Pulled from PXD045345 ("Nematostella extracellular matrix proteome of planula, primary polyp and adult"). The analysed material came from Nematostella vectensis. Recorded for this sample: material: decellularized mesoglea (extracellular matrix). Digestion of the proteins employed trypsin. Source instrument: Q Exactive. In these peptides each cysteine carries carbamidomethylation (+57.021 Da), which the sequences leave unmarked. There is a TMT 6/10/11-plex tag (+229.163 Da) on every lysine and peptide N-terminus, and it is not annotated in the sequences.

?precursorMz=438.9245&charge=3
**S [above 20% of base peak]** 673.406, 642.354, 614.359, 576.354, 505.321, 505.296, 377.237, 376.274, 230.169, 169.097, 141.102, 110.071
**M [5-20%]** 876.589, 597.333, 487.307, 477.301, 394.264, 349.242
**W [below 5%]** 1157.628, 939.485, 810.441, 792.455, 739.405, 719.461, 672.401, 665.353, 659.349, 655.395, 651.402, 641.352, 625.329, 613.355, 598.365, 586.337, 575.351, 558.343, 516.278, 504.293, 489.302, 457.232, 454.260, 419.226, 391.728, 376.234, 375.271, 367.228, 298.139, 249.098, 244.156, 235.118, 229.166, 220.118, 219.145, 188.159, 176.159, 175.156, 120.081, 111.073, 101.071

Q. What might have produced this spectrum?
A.
- FQHPAEK | 99%

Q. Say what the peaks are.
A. Imm-Q = 101.07, Imm-H = 110.07, Imm-H isotope = 111.07, Imm-F = 120.08, int. PA-CO = 141.10, int. PA = 169.10, cleaved tag = 230.17, int. HP = 235.12, y2-H2O 2+ = 244.16, int. PAE = 298.14, a1 = 349.24, y1 = 376.27, b1 = 377.24, a2 = 477.30, y2-H2O = 487.31, b2 = 505.30, y2 = 505.32, y3-H2O = 558.34, y3 = 576.35, a3 = 614.36, b3-NH3 = 625.33, b3 = 642.35, y4-H2O = 655.40, y4 = 673.41, b4 = 739.41, y5-H2O = 792.46, b5 = 810.44, b6 = 939.49

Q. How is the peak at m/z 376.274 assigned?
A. m/z 376.274 is due to y1, that is, the last residue (K), charge 1+.

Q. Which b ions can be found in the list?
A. b1, b2, b3, b4, b5 and b6.

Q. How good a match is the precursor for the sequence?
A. Calculation gives m/z 438.9239, hence an error of +1.4 ppm.